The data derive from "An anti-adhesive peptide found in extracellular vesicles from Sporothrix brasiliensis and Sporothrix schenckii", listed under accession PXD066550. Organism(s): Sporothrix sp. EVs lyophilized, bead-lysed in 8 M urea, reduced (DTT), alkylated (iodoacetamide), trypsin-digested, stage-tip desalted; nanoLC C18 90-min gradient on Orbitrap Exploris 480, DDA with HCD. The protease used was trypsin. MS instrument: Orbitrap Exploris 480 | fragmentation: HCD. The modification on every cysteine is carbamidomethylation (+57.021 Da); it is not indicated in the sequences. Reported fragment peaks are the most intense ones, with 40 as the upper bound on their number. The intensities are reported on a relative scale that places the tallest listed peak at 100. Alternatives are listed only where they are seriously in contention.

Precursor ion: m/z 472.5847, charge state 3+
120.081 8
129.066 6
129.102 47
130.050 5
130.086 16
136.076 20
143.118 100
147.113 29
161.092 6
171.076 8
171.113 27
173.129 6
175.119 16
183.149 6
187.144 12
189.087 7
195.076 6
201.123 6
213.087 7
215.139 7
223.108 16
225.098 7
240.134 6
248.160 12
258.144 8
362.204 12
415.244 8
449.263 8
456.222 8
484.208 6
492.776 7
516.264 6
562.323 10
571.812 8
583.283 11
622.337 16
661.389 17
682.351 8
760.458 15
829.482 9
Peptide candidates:
- EETLNPIKQDTK (confidence 0.90)
Modifications: none
Precursor mass error: +1.3 ppm
Share of listed intensity explained: 22%
Neutral mass: 1414.732 Da
Peak assignments: 129.102 (y1-H2O), 130.086 (y1-NH3), 147.113 (y1), 248.160 (y2), 415.244 (y7^2), 829.482 (y7)